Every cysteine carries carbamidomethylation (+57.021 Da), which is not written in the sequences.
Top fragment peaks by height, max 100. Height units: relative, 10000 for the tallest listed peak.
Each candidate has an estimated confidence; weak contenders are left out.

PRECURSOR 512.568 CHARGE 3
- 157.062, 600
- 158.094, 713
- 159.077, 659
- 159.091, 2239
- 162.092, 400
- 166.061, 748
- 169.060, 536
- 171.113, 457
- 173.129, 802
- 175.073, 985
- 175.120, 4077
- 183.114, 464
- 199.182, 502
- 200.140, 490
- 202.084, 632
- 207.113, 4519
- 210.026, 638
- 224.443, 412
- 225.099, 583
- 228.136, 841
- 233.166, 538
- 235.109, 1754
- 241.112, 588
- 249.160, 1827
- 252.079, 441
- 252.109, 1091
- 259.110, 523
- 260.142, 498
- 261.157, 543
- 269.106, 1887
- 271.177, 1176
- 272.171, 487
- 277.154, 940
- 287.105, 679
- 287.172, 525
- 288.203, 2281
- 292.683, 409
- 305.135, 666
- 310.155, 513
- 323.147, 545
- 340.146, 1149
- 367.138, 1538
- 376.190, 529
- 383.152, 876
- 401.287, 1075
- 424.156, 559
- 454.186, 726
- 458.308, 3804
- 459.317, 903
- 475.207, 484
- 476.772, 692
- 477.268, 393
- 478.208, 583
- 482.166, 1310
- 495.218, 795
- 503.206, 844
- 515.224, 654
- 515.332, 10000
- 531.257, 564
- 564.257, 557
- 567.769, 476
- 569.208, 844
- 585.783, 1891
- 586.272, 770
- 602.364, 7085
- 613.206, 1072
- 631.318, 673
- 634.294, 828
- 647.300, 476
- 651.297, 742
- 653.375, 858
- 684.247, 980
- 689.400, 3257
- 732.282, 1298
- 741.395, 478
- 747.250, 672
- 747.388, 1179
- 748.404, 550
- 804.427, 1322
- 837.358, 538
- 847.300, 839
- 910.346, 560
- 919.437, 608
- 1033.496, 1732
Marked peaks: 157.062 = internal SS-H2O, 158.094 = y1-NH3, 171.113 = internal GL, 175.073 = internal SS, 175.120 = y1, 202.084 = internal SGG, 207.113 = a2, 228.136 = internal GGL, 235.109 = b2, 241.112 = internal MH-CO, 252.109 = b4(2+), 269.106 = internal MH, 271.177 = y2-NH3, 288.203 = y2, 292.683 = y6-H2O(2+), 340.146 = internal AMH, 367.138 = internal HND, 383.152 = internal MHN, 401.287 = y3, 424.156 = b7(2+), 454.186 = internal AMHN, 458.308 = y4, 482.166 = internal HNDN[Deamidated], 503.206 = b4, 515.332 = y5, 585.783 = y11(2+), 602.364 = y6, 651.297 = y12(2+), 689.400 = y7, 732.282 = b6, 804.427 = y8, 847.300 = b7, 919.437 = y9, 1033.496 = y10
Peptide matches:
  YAMHNDN[Deamidated]SSGGLIR: 98%
Mods: deamidation on N7
Molecular formula: C63H98N20O23S
Monoisotopic mass: 1534.6834 Da
Share of listed intensity explained: 65%
Bonds covered: 12 of 13
Order taken from the database: Y1-A2

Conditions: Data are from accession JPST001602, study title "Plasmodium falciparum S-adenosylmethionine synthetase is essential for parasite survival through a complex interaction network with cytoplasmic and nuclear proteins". Conditions of this sample: organism: Plasmodium falciparum; strain: NF54; extract: streptavidin pull-down of biotinylated proteins; method: nanoLC-MS/MS Orbitrap Exploris 480 DDA positive mode. enzyme=trypsin. The fragments were produced by HCD.